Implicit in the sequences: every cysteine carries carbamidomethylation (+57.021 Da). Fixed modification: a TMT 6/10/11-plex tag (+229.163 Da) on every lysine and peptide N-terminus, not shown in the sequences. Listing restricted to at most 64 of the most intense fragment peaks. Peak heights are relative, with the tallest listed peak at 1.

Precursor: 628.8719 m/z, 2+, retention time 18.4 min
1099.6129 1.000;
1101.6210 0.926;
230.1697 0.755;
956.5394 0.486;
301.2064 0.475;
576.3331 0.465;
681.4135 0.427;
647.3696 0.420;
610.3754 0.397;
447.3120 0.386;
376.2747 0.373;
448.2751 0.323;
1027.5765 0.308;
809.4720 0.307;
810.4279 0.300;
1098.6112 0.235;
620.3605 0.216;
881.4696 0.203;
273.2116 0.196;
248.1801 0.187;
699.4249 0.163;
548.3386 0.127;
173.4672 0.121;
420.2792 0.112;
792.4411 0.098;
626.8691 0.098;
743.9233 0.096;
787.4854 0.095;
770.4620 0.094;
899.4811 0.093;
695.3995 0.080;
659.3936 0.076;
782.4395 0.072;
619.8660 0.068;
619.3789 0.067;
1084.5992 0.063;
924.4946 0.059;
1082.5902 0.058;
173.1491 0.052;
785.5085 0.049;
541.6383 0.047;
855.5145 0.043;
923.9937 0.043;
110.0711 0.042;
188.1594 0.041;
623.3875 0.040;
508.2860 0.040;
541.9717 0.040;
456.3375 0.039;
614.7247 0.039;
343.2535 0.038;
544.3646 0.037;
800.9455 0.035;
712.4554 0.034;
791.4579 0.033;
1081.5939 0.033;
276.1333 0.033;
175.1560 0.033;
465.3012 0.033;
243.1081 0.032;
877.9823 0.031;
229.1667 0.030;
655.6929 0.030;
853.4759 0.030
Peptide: AFQAYAK
Est. probability: 0.99
Modifications: only the fixed ones | Elemental formula: C54[13C]8H95N11[15N]2O14 | Precursor error: -3.0 ppm | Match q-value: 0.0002 | Protein match: cysteine--tRNA ligase (CTHT_0064250, G0SEM2) | Location: 213-219 | Taxon: Chaetomium thermophilum | Precursor neutral mass: 1255.729 Da | Order taken from the database: none
Peak annotations: 376.2747 is y(1); 447.3120 is y(2); 610.3754 is y(3); 681.4135 is y(4); 809.4720 is y(5); 956.5394 is y(6); 301.2064 is b(1); 448.2751 is b(2); 576.3331 is b(3); 647.3696 is b(4); 810.4279 is b(5); 881.4696 is b(6); 792.4411 is y(5)-NH3; 273.2116 is a(1); 420.2792 is a(2); 548.3386 is a(3); 619.3789 is a(4); 782.4395 is a(5); 853.4759 is a(6); 619.8660 is parent-H2O++; 620.3605 is parent-NH3++; 276.1333 is int FQ; 230.1697 is cleaved tag

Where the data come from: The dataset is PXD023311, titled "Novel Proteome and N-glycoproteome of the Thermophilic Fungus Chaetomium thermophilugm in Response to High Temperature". Sampled organism(s): Thermochaetoides thermophila. Experimental condition: strain: CGMCC 3.17990; material: mycelium; medium: CCM medium; time: 3 days growth; temperature: 30, 50 and 55 °C mixed in one TMT set; fraction: 3. The protease used was trypsin. Tandem mass spectra were obtained on Q Exactive Plus by means of HCD fragmentation.